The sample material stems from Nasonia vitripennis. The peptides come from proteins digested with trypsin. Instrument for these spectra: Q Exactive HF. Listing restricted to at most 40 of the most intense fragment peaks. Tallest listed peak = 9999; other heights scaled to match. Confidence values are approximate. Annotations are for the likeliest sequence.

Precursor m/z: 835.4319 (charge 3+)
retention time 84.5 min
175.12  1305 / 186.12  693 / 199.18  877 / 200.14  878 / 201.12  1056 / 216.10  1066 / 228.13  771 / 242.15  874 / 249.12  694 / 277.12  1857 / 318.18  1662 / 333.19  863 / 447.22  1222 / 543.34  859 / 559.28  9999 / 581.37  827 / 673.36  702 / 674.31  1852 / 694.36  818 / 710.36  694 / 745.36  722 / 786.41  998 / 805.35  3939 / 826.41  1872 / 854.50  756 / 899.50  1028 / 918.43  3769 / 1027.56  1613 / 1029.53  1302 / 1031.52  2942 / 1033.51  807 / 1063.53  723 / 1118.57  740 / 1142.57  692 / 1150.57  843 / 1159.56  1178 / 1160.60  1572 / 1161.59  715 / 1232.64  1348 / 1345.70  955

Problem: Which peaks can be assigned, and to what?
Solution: y1 at 175.12, internal-GK at 186.12, internal-NI-CO at 200.14, internal-NI at 228.13, internal-IQ at 242.15, internal-FE-CO at 249.12, internal-FE at 277.12, b3 at 318.18, y3 at 333.19, b4 at 447.22, y5 at 559.28, b12²⁺ at 673.36, y6 at 674.31, y7 at 805.35, y8 at 918.43, y18²⁺ at 1029.53, y9 at 1031.52, b10 at 1118.57, y10-NH3 at 1142.57, y10 at 1159.56, b11 at 1232.64, b12 at 1345.70

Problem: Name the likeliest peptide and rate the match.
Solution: GIFEPFGKIENIQLIMDPETGR (99%)

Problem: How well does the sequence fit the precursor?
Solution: Calculation gives m/z 835.4333, hence an error of -1.7 ppm.